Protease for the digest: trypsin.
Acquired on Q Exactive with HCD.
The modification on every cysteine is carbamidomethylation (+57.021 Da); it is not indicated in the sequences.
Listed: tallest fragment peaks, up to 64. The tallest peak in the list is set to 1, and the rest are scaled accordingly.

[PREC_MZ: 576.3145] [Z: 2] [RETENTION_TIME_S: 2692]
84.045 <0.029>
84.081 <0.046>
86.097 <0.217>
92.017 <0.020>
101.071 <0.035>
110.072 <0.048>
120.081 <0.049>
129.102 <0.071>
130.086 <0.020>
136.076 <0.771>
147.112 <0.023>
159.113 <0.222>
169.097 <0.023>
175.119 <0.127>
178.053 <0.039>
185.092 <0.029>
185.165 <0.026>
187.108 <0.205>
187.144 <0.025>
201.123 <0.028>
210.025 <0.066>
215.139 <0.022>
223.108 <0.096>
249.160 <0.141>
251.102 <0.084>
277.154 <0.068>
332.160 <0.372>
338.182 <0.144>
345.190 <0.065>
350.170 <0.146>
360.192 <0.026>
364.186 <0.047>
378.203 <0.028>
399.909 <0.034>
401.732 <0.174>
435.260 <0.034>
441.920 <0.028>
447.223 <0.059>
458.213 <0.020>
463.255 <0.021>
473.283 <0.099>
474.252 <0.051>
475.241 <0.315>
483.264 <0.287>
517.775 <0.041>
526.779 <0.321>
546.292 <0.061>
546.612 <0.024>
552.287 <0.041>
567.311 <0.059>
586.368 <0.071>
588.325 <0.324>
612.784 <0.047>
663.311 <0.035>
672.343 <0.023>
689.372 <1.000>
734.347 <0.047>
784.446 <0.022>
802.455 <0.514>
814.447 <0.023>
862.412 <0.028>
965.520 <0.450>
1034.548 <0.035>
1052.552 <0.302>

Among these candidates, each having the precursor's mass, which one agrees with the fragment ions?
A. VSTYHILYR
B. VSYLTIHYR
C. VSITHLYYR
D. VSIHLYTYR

VSYLTIHYR, candidate B. Matched ions (b and y): 8 for A, 16 for B, 8 for C and 8 for D.

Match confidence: 99%
Identified fragments: 86.097 -> immonium L/I, 110.072 -> immonium H, 136.076 -> immonium Y, 159.113 -> a2, 169.097 -> b2-H2O, 175.119 -> y1, 187.108 -> b2, 187.144 -> internal-LT-CO, 215.139 -> internal-LT, 223.108 -> internal-SY-CO, 249.160 -> internal-YL-CO, 251.102 -> internal-SY, 277.154 -> internal-YL, 332.160 -> b3-H2O, 338.182 -> y2, 345.190 -> y5++, 350.170 -> b3, 360.192 -> internal-YLT-H2O, 364.186 -> internal-SYL, 378.203 -> internal-YLT, 401.732 -> y6++, 435.260 -> a4, 458.213 -> y3-NH3, 463.255 -> b4, 475.241 -> y3, 483.264 -> y7++, 517.775 -> y8-H2O++, 526.779 -> y8++, 546.292 -> b5-H2O, 567.311 -> p-H2O++, 588.325 -> y4, 672.343 -> y5-NH3, 689.372 -> y5, 784.446 -> y6-H2O, 802.455 -> y6, 814.447 -> b7, 965.520 -> y7, 1034.548 -> y8-H2O, 1052.552 -> y8